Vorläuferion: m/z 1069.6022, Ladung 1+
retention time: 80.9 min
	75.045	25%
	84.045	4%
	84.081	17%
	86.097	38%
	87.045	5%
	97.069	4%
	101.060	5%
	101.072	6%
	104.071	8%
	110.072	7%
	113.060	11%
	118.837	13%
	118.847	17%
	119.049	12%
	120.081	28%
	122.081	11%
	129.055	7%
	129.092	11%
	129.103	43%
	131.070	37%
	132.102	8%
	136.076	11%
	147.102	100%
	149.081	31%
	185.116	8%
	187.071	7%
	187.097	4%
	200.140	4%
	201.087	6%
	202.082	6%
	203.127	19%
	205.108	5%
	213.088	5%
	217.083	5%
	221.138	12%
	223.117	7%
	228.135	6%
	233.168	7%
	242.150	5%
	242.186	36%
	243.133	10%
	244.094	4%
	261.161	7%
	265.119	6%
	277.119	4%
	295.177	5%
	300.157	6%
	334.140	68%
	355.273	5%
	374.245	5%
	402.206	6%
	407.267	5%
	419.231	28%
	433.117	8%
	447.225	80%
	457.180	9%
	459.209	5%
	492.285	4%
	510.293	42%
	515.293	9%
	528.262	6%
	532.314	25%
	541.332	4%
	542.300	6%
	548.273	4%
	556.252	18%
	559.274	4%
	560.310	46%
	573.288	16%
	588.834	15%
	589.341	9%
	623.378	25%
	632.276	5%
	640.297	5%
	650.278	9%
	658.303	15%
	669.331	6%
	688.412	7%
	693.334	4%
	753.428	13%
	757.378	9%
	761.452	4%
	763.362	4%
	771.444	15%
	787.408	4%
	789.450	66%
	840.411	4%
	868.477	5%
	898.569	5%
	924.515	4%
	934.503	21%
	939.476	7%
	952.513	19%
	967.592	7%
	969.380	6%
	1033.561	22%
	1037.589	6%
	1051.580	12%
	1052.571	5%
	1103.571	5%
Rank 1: GEFILKTYV (high)
Intensity explained: 43%
Protein match: Sentrin-specific protease 6 (SENP6, Q9GZR1)
Position in protein: 82-90
Organism: Homo sapiens
Measured neutral mass: 1068.595 Da
Order not shown by the fragments: G1-E2
Peaks accounted for:
ion	m/z
y4	510.29
y5	623.38
b2	187.07
b3	334.14
b4	447.23
b5	560.31
b6	688.41
b7	789.45
b8	952.51
y4-H2O	492.29
b5-H2O	542.30
b7-H2O	771.44
b8-H2O	934.50
a4	419.23
a5	532.31
a7	761.45
a8	924.52
p-H2O	1051.58
p-NH3	1052.57
int(ILK)	355.27
int(FIL)	374.25
Imm-E-H2O	84.05
Imm-K-NH3	84.08
Imm-L/I	86.10
Imm-F	120.08
Imm-Y	136.08

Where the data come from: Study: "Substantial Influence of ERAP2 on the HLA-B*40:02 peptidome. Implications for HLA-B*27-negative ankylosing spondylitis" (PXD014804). Origin (species): Homo sapiens. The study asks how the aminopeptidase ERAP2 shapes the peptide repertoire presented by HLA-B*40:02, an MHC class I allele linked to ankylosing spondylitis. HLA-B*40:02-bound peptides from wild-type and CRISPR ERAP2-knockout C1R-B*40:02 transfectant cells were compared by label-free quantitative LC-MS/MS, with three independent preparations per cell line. Conditions of this sample: strain: HMy2.C1R transfected with HLA-B*40:02; material: B lymphoblastoid cells; extract: HLA class I-bound peptides (W6/32 immunoaffinity, acid elution). Sample preparation did not include digestion with a protease. These are HCD spectra acquired on Q Exactive.